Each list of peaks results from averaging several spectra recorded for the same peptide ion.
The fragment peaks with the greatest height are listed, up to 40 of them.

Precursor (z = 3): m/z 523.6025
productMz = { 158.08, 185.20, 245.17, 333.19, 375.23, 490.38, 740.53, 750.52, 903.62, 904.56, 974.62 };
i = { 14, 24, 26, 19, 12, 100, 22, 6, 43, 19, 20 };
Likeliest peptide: GYLM[+15.9949]NAYIHPVFK (prob. 0.90)
Elemental formula: C75H109N17O18S
Assignments: 490.38: y4; 903.62: y7; 740.53: y6; 974.62: y8; 904.56: y7 isotope; 375.23: y3-H2O

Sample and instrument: Taxonomy: Zea mays. Fragmentation by HCD. Fragments were measured at unit resolution, so match them within 0.5 m/z.